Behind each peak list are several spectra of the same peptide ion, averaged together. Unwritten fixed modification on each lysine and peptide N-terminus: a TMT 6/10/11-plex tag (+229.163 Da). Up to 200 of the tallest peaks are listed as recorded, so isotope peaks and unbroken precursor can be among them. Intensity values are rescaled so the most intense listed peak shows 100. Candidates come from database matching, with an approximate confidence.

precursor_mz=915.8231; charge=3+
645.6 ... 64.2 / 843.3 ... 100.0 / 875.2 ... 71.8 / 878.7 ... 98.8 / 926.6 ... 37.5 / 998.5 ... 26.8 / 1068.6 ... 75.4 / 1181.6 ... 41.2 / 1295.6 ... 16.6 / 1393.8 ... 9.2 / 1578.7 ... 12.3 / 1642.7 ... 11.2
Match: HKEHLGEM[Oxidation]GALAAGAFALYER (0.90)
Modified residues: oxidation on M8
Explained intensity: 71%
Order taken from the database: H1-H4, G6-E7, M8-A10, G14-R21
What each peak is:
645.6 b_7^2
875.2 b_12^2
878.7 y_17^2
926.6 y_8
1068.6 y_10
1181.6 y_11
1642.7 y_16

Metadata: The specimen is from Zea mays. Fragmentation = CID. The fragment scans are low resolution (about ±0.5 m/z).